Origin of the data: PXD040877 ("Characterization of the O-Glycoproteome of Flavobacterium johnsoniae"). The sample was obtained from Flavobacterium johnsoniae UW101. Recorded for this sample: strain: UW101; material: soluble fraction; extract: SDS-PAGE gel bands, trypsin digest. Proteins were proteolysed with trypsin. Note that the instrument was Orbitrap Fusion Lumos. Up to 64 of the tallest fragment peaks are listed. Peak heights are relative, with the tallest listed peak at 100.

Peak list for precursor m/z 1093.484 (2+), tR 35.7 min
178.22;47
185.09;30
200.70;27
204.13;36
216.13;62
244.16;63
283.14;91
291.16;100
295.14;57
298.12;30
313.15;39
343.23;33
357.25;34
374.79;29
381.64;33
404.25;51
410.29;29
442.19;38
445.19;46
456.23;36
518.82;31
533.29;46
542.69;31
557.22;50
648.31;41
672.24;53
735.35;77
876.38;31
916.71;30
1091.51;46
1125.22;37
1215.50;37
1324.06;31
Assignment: YFPSQEDDINELSN(+0.98)EISKG, probability 90%
Mods: deamidation on N14; Elemental formula: C94H140N22O38; Explained intensity: 53%; Bond coverage: 7 of 18; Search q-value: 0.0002; Taxon: Flavobacterium johnsoniae; Neutral mass: 2184.953 Da; Residues the ladder does not order: Y1-I9, N10-L12, K18-G19
Fragment annotation: 204.13 y2, 283.14 a2, 291.16 y3, 295.14 internal-PSQ-H2O, 313.15 internal-PSQ, 404.25 y4, 442.19 internal-PSQE, 445.19 internal-ELSN(+0.98), 533.29 y5, 557.22 internal-PSQED, 648.31 y6, 672.24 internal-PSQEDD, 735.35 y7, 1091.51 y10